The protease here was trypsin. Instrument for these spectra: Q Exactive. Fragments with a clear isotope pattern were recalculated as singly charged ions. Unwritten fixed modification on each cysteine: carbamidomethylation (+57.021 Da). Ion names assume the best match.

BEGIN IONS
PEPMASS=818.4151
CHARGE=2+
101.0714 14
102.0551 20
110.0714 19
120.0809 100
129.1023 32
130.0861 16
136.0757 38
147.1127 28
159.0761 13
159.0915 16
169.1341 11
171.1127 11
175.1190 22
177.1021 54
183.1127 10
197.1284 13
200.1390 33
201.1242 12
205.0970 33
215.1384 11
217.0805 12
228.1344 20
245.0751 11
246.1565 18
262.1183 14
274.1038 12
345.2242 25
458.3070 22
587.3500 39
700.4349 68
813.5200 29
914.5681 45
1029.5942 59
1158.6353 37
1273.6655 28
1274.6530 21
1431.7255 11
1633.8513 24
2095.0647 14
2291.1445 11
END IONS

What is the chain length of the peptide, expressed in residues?
Its length is 15 residues.

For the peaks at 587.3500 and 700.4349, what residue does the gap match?
Gap: 113.0849 | Match: leucine or isoleucine (L/I) | Residue mass: 113.0841

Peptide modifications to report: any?
No, none.

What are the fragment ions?
175.1190 y1 +R; 246.1565 y2 +A; 345.2242 y3 +V; 458.3070 y4 +I; 587.3500 y5 +E; 700.4349 y6 +I; 813.5200 y7 +I; 914.5681 y8 +T; 1029.5942 y9 +D; 1158.6353 y10 +E; 1273.6655 y11 +D; 1431.7255 y13 +GT; 205.0970 b2 +GF; 262.1183 b3 +G; 177.1021 a2; 159.0761 int GT; 171.1127 int VA; 197.1284 int TI-H2O; 215.1384 int TI; 217.0805 int TD; 245.0751 int DE; 274.1038 int GTD; 102.0551 Imm-E; 120.0809 Imm-F

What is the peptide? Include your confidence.
GFGTDEDTIIEIVAR, probability 0.99

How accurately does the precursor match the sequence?
m/z calculated: 818.4149. Resulting error: +0.3 ppm.

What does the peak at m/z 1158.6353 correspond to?
Ion: y10. m/z: 1158.6353. Corresponds to the last 10 residues (EDTIIEIVAR), charge 1+.

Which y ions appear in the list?
y1, y2, y3, y4, y5, y6, y7, y8, y9, y10, y11 and y13.

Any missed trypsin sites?
No missed sites.